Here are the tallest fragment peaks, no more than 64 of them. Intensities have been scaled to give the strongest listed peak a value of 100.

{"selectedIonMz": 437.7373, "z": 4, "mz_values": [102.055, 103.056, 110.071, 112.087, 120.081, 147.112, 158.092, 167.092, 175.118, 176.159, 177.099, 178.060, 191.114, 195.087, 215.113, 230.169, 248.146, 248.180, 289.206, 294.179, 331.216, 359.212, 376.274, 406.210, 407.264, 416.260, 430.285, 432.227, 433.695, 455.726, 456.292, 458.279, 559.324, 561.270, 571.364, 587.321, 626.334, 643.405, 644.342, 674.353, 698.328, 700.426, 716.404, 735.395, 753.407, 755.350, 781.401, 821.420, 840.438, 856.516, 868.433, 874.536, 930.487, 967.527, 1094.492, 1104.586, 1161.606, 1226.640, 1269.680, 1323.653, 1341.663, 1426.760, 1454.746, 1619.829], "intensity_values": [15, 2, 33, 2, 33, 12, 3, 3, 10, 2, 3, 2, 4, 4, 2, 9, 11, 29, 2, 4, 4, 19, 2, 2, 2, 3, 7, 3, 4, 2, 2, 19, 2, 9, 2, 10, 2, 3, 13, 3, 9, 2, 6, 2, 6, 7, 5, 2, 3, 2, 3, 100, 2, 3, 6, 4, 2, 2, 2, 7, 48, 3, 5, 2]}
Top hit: [+229.1629]-EVEGHESDLFK[+229.1629]
Reliability: confident
PTMs: a TMT 6/10/11-plex tag on the N-terminus and a TMT 6/10/11-plex tag on K11 | Chemical formula: C72[13C]8H124N16[15N]2O25 | Precursor mass error: +0.4 ppm | Intensity explained: 38% | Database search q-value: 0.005 | From protein: Gelsolin-like domain-containing protein (NEMVEDRAFT_v1g243391, A7S7K4) | Protein positions: 127-137 | Organism: Nematostella vectensis | Observed mass: 1746.920 Da | Stretches of unproven order: S7-F10
Assignments: 110.071 -> immonium H; 120.081 -> immonium F; 458.279 -> b2; 359.212 -> b1; 102.055 -> immonium E; 644.342 -> b4; 587.321 -> b3; 230.169 -> cleaved tag; 430.285 -> a2; 753.407 -> a5; 1094.492 -> b8-H2O; 781.401 -> b5; 1104.586 -> y7; 331.216 -> a1; 967.527 -> y6; 455.726 -> b6²⁺; 559.324 -> a3; 376.274 -> y1; 1161.606 -> y8; 626.334 -> b4-H2O

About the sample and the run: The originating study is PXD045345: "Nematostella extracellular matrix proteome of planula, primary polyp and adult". Species sampled: Nematostella vectensis. Sample details: material: decellularized mesoglea (extracellular matrix). Protease for the digest: trypsin. Instrument = Q Exactive.